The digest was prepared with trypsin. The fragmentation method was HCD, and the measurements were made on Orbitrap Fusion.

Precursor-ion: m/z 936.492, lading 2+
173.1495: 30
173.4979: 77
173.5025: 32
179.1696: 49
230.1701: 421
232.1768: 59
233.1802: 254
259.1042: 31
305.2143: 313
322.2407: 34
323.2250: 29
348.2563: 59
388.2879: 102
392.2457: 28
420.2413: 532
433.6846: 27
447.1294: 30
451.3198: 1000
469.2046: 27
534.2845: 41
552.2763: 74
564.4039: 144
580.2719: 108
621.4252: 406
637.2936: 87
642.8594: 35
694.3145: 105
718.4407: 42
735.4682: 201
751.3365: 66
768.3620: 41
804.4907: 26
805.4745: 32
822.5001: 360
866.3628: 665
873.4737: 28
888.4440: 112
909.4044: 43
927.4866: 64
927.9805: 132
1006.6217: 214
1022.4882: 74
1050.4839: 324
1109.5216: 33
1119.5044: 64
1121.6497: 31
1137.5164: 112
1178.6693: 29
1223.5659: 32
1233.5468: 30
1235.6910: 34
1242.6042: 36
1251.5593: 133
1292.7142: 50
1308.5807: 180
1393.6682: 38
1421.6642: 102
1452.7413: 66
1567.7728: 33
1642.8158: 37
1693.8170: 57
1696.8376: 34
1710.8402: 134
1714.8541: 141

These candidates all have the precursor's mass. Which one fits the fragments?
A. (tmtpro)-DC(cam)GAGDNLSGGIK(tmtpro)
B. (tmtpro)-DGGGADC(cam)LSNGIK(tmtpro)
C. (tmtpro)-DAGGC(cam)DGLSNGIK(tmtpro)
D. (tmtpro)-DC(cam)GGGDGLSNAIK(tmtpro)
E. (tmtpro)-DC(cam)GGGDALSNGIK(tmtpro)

E, that is, (tmtpro)-DC(cam)GGGDALSNGIK(tmtpro). Matched b and y ions: 12 for A, 13 for B, 12 for C, 16 for D and 22 for E.

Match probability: 0.99
Ions assigned: 259.1042 is internal SNG; 305.2143 is tag ion; 392.2457 is a1; 420.2413 is b1; 451.3198 is y1; 552.2763 is a2; 564.4039 is y2; 580.2719 is b2; 621.4252 is y3; 637.2936 is b3; 694.3145 is b4; 718.4407 is y4-NH3; 735.4682 is y4; 751.3365 is b5; 804.4907 is y5-H2O; 805.4745 is y5-NH3; 822.5001 is y5; 866.3628 is b6; 927.4866 is parent-H2O²⁺; 927.9805 is parent-NH3²⁺; 1006.6217 is y7; 1022.4882 is a8; 1050.4839 is b8; 1109.5216 is a9; 1119.5044 is b9-H2O; 1121.6497 is y8; 1137.5164 is b9; 1178.6693 is y9; 1223.5659 is a10; 1233.5468 is b10-H2O; 1235.6910 is y10; 1251.5593 is b10; 1292.7142 is y11; 1308.5807 is b11; 1393.6682 is a12; 1421.6642 is b12; 1452.7413 is y12